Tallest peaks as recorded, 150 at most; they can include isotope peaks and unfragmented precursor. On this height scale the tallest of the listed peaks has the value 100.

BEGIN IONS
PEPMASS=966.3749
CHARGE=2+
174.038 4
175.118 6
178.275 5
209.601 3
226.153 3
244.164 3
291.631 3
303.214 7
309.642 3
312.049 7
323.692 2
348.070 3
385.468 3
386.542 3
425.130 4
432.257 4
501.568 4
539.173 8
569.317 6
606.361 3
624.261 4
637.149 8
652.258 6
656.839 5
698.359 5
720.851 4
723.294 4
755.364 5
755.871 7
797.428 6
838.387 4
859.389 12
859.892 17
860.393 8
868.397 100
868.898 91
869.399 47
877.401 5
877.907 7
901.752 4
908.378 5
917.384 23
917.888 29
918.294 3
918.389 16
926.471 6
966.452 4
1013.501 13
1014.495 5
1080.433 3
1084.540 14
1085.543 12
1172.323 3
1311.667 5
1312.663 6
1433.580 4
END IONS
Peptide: (ac)-S(ph)DS(ph)EGGLASEVEHEKR 99%
Mods: acetylation on the N-terminus, phosphorylation on S1 and phosphorylation on S3 | Elemental formula: C71H116N22O37P2 | Precursor error: +0.3 ppm | Explained intensity: 31% | Backbone bonds with an ion: 10 of 15 | Precursor neutral mass: 1930.735 Da
Annotation: 175.118 y1, 303.214 y2, 432.257 y3, 569.317 y4, 637.149 b6-98, 698.359 y5, 755.364 y14-98(2+), 755.871 y14-98(2+) M+1, 797.428 y6, 917.384 prec-98(2+), 917.888 prec-98(2+) M+1, 918.389 prec-98(2+) M+2, 926.471 y7, 1013.501 y8, 1014.495 y8 M+1, 1084.540 y9, 1085.543 y9 M+1, 1311.667 y12, 1312.663 y12 M+1

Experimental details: Organisms in this study: Saccharomyces cerevisiae and Homo sapiens. Tandem mass spectra were obtained on Orbitrap Fusion Lumos.